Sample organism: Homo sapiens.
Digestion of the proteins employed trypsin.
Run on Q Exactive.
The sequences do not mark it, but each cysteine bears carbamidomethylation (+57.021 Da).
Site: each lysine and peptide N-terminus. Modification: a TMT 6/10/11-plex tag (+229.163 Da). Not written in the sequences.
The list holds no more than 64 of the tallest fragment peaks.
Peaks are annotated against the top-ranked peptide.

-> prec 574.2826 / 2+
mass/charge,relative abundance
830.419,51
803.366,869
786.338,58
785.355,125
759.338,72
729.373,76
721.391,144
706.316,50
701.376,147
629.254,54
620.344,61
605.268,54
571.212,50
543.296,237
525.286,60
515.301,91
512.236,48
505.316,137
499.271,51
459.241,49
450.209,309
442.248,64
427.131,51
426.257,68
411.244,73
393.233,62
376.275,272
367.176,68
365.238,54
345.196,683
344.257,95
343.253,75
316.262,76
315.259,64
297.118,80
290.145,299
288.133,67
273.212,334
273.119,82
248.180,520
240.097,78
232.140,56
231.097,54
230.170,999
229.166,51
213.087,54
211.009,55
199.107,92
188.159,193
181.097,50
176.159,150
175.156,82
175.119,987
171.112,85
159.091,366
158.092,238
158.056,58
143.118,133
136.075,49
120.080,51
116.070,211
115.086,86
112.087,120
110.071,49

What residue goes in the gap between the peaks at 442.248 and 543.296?
Observed difference: 101.048. Matching residue: threonine (T). Residue mass: 101.048.

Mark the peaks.
230.170 is whole tag, 175.119 is y_1+, 803.366 is y_6+, 345.196 is b_1+, 159.091 is immonium W, 290.145 is y_2+, 158.092 is y_1-NH3+, 543.296 is b_3+, 701.376 is a_4+, 785.355 is y_6-H2O+, 112.087 is immonium R-NH3, 199.107 is internal PT, 515.301 is a_3+, 171.112 is internal PT-CO, 273.119 is y_2-NH3+, 729.373 is b_4+, 288.133 is internal TW, 442.248 is b_2+, 525.286 is b_3-H2O+, 786.338 is y_6-NH3+, 605.268 is y_4+, 629.254 is internal PTWED, 181.097 is internal PT-H2O, 706.316 is y_5+

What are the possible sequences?
DPTWEDR, probability 0.99